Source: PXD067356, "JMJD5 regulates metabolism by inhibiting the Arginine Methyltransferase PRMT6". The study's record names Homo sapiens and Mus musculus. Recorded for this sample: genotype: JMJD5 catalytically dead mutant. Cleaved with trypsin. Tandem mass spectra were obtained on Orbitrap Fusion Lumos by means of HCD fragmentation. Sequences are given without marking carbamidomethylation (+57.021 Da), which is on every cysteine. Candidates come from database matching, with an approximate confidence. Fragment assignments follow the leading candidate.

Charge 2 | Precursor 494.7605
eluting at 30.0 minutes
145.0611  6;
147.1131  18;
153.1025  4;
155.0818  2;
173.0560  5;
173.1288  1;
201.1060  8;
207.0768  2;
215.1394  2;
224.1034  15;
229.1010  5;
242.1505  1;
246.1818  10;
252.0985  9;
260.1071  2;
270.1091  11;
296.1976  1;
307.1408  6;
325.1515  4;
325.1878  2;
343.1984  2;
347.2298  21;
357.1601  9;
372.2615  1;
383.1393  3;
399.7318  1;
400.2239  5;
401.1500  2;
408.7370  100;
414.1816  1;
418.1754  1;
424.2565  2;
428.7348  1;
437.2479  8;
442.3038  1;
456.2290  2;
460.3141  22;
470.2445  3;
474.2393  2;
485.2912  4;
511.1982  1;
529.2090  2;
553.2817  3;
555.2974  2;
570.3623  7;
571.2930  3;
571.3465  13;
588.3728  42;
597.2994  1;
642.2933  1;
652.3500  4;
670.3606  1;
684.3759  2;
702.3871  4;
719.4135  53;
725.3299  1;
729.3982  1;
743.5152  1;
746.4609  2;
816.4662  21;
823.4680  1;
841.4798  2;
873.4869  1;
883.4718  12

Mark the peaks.
| m/z | ion |
|---|---|
| 147.1131 | y1 +K |
| 246.1818 | y2 +V |
| 347.2298 | y3 +T |
| 460.3141 | y4 +I |
| 588.3728 | y5 +Q |
| 719.4135 | y6 +M |
| 816.4662 | y7 +P |
| 408.7370 | y7(2+) |
| 873.4869 | y8 +G |
| 437.2479 | y8(2+) |
| 173.0560 | b2 +DG |
| 270.1091 | b3 +P |
| 401.1500 | b4 +M |
| 529.2090 | b5 +Q |
| 642.2933 | b6 +I |
| 442.3038 | y4-H2O |
| 570.3623 | y5-H2O |
| 571.3465 | y5-NH3 |
| 702.3871 | y6-NH3 |
| 399.7318 | y7-H2O(2+) |
| 400.2239 | y7-NH3(2+) |
| 428.7348 | y8-NH3(2+) |
| 252.0985 | b3-H2O |
| 383.1393 | b4-H2O |
| 511.1982 | b5-H2O |
| 725.3299 | b7-H2O |
| 145.0611 | a2 |
| 155.0818 | int(GP) |
| 201.1060 | int(PM-CO) |
| 215.1394 | int(IT) |
| 229.1010 | int(PM) |
| 242.1505 | int(QI) |
| 260.1071 | int(MQ) |
| 325.1878 | int(QIT-H2O) |
| 343.1984 | int(QIT) |
| 357.1601 | int(PMQ) |
| 414.1816 | int(GPMQ) |
| 470.2445 | int(PMQI) |
| 474.2393 | int(MQIT) |
| 571.2930 | int(PMQIT) |
| 670.3606 | int(PMQITV) |

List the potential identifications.
DGPMQITVK
Certainty: very high
Other possibilities: none close

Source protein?
Proline-rich protein 11 (PRR11, Q96HE9, Homo sapiens), residues 222 to 230.

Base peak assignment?
The ion observed at m/z 408.7370 is y7(2+). It represents the last 7 residues (PMQITVK), charge 2+.

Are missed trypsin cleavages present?
Zero.

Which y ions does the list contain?
y1, y2, y3, y4, y5, y6, y7 and y8.